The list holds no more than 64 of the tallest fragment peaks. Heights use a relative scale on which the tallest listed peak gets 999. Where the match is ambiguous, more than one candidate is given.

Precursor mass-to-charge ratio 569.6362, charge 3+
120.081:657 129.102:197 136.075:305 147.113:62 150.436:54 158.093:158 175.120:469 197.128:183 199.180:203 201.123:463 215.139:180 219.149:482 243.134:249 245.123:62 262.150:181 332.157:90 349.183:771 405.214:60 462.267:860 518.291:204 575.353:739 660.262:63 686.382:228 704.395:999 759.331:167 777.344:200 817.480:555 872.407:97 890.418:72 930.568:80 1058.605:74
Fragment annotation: y1 175.12, y2 262.15, y3 349.18, y4 462.27, y5 575.35, y6 704.40, y7 817.48, y8 930.57, b4 405.21, b8 777.34, b9 890.42, y1-17 158.09, y2-17 245.12, y3-17 332.16, y6-18 686.38, b8-18 759.33, a2 219.15, int LS 201.12, int IE-28 215.14, int IE 243.13, imm. F 120.08
Shortlist:
  FVGTDEGALIEILSSR, 0.99
Molecular formula: C75H123N19O26
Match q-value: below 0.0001

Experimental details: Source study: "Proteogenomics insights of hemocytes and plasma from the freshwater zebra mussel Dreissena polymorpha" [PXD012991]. Biological source: Dreissena polymorpha. The proteins had been digested by trypsin. The instrument was Q Exactive.